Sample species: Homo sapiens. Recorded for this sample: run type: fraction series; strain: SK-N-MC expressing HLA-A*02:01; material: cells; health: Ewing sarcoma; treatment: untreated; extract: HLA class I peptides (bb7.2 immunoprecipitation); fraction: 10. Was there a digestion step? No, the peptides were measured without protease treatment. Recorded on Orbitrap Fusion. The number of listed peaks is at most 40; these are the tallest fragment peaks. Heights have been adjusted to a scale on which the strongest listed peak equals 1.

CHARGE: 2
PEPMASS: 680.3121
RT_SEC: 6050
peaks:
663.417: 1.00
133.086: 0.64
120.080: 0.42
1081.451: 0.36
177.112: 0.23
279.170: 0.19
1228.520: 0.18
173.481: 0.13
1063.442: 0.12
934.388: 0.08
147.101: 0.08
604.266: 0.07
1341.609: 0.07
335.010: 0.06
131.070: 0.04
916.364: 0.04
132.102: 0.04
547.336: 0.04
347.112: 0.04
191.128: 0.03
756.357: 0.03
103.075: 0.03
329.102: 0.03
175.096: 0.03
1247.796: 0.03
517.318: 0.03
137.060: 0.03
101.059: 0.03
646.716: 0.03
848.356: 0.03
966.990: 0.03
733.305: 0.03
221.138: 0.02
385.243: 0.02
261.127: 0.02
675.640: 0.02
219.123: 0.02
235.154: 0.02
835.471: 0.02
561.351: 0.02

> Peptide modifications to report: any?
Yes, modified as follows: oxidation on M2.

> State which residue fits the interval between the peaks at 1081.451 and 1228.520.
The step is 147.069; phenylalanine (F) has residue mass 147.068 and matches it.

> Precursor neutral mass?
By the relation M = (m/z − 1.00728) × 2, M is 1358.610 Da.

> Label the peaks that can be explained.
132.102 (y1); 279.170 (y2); 756.357 (y6); 261.127 (b2); 604.266 (b5); 733.305 (b6); 934.388 (b8); 1081.451 (b9); 1228.520 (b10); 916.364 (b8-H2O); 1063.442 (b9-H2O); 120.080 (immonium F)

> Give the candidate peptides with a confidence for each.
LM[Oxidation]EDVENSFFL [99%]

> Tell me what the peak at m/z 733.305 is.
You are looking at b6 at m/z 733.305, which corresponds to the first 6 residues (LMEDVE), charge 1+.

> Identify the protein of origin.
Palmitoyl-protein thioesterase 1 (PPT1, P50897), residues 76 to 86.

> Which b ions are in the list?
b2, b5, b6, b8, b9 and b10.